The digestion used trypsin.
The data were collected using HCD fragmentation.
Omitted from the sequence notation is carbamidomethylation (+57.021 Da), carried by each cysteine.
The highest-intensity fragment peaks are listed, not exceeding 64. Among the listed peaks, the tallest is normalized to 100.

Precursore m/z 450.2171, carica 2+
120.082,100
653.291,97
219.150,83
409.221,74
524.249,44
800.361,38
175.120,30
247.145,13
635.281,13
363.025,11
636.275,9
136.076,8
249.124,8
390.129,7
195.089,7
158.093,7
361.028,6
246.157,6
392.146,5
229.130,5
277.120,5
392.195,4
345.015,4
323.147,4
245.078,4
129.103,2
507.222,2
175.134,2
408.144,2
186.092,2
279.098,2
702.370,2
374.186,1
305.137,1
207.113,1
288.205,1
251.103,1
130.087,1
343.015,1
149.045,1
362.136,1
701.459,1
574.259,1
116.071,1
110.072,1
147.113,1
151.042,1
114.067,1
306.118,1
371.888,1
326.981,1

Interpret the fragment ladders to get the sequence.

Precursor record: m/z 450.2171 | charge 2+ | neutral mass 898.420 Da.

y series | from C-terminus | start H2O + H+ (19.018):
y1 175.120: +156.102 = R
y2 246.157: +71.037 = A
y3 409.221: +163.064 = Y
y4 524.249: +115.028 = D
y5 653.291: +129.042 = E
y6 800.361: +147.070 = F
Difference between MH+ and the last y ion: 99.07 = V

matched_peptide = VFEDYAR; calculated_mass = 898.418 Da.

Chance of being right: 0.99
Fragment assignments:
175.12	y1
246.16	y2
409.22	y3
524.25	y4
653.29	y5
800.36	y6
247.15	b2
158.09	y1-NH3
392.20	y3-NH3
507.22	y4-NH3
635.28	y5-H2O
636.28	b5-H2O
219.15	a2
245.08	internal-ED
249.12	internal-FE-CO
251.10	internal-DY-CO
277.12	internal-FE
279.10	internal-DY
390.13	internal-EDY-H2O
392.15	internal-FED
408.14	internal-EDY
120.08	F immonium
136.08	Y immonium